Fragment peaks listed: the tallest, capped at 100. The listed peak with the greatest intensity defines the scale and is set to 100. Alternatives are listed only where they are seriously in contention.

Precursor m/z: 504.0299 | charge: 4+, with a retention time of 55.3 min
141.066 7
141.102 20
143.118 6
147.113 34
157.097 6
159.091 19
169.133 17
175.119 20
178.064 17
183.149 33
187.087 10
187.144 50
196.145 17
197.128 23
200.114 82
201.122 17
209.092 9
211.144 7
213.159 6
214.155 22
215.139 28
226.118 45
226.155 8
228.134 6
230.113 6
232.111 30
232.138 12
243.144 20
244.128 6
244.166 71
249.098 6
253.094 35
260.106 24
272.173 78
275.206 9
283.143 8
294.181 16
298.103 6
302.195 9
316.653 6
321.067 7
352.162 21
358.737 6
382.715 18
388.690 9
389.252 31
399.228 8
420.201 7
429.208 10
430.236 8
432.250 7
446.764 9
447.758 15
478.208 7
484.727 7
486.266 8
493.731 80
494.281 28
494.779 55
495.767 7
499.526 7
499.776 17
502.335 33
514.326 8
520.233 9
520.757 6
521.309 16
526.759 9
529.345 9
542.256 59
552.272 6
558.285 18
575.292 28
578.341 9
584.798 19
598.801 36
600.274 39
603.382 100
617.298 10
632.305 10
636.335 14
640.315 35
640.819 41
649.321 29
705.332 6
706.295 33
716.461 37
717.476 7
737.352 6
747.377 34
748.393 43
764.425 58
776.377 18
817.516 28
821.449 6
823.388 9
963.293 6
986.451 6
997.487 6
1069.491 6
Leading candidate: [Carbamyl]-RPTSDKEEPLTLTLNKK (prob. 80%)
Explained peaks:
- 147.113: y1
- 200.114: b1
- 275.206: y2
- 302.195: y5(2+)
- 358.737: y6(2+)
- 389.252: y3
- 420.201: b7-H2O(2+)
- 429.208: b7(2+)
- 484.727: b8-H2O(2+)
- 493.731: b8(2+)
- 499.526: precursor-H2O(4+)
- 499.776: precursor-NH3(4+)
- 502.335: y4
- 514.326: y9(2+)
- 542.256: b9(2+)
- 598.801: b10(2+)
- 600.274: b5
- 603.382: y5
- 640.315: b11-H2O(2+)
- 640.819: b11-H2O(2+) M+1
- 649.321: b11(2+)
- 716.461: y6
- 747.377: b13-H2O(2+)
- 817.516: y7
- 986.451: b8

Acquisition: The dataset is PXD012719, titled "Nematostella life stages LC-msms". The sample under study is from Nematostella vectensis. The study compares proteomes, especially toxin abundances, across life stages of the sea anemone Nematostella vectensis. Unfertilized eggs (4 replicates) were re-run separately from other stages to avoid carry-over of abundant adult toxins, and one adult female sample was re-run for comparability with the earlier dataset. The peptides result from digestion with trypsin. These are HCD spectra acquired on Q Exactive.